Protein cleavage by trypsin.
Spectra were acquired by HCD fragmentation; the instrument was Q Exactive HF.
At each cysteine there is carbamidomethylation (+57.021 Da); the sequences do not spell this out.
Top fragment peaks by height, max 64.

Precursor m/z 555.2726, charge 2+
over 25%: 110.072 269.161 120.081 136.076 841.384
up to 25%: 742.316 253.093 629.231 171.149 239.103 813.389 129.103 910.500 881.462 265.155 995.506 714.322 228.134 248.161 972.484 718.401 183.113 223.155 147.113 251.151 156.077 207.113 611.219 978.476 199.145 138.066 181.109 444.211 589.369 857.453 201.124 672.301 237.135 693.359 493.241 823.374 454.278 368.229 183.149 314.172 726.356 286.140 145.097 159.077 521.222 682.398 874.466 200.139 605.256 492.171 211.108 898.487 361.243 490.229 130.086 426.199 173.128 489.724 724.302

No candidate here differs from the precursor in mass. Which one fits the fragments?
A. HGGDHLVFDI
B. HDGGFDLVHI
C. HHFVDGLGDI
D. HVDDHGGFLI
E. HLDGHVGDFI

The answer is B. Number of matched b and y ions: 2 for A, 9 for B, 2 for C, 3 for D and 3 for E.

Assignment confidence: 99%
Labelled peaks:
H immonium	110.072
F immonium	120.081
internal VH	237.135
y2-H2O	251.151
b2	253.093
y2	269.161
y3	368.229
b9^2	489.724
b9^2 iso1	490.229
b6-H2O	611.219
b6	629.231
a7	714.322
b7-H2O	724.302
b7	742.316
a8	813.389
b8-H2O	823.374
b8	841.384
y8	857.453
y9	972.484